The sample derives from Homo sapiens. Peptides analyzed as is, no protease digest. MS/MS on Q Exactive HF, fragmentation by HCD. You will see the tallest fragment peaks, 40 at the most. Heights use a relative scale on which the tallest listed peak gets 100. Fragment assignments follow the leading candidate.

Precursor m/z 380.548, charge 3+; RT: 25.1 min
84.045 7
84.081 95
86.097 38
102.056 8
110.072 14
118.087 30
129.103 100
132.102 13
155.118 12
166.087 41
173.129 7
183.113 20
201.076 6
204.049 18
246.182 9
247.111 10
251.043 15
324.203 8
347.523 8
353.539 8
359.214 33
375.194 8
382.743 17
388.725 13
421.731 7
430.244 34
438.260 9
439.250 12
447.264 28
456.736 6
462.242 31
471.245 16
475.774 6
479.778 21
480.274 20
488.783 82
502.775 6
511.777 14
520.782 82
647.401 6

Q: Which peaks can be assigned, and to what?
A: 118.087: y1 +V; 246.182: y2 +K; 382.743: y6^2; 447.264: y7^2 +E; 520.782: y8^2 +M[+15.9949]; 347.523: y8^3; 247.111: b2 +VM[+15.9949]; 511.777: b8^2; 438.260: y7-H2O^2; 488.783: y8-CH4SO^2; 183.113: b2-CH4SO; 502.775: b8-H2O^2; 359.214: precursor-CH4SO^3; 84.045: imm. E-H2O; 84.081: imm. K-NH3; 102.056: imm. E

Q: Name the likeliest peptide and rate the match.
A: VM[+15.9949]EKRSFKV
Chance of being right: 0.99